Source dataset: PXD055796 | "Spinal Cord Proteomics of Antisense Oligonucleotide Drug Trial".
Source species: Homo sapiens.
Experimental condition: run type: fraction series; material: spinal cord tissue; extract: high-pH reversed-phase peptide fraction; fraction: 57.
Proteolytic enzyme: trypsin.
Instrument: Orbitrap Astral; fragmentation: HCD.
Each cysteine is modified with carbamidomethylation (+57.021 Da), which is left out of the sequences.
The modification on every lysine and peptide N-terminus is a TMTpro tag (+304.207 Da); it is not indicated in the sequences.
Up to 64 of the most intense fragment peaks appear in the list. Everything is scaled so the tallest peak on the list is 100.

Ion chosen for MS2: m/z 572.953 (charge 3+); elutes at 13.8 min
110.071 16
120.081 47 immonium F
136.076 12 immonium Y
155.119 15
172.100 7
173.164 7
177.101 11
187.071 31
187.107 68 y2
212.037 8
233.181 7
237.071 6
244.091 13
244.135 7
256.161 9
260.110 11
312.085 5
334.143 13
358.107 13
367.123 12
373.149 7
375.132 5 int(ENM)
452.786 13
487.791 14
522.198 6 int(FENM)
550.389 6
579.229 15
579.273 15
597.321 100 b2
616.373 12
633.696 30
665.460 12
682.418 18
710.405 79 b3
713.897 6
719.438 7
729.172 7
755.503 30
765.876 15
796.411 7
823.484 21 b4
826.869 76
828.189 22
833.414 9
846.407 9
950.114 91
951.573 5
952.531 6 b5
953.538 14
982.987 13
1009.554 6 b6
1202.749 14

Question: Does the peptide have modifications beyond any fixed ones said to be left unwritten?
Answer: Nope.

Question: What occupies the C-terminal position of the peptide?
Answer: It is alanine (A).

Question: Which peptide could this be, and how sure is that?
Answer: EYIIEGFENMPA, probability 0.99

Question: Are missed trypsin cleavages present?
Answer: It has none.

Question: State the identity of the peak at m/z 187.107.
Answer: The annotation at m/z 187.107 is y2, which stands for the last 2 residues (PA), charge 1+.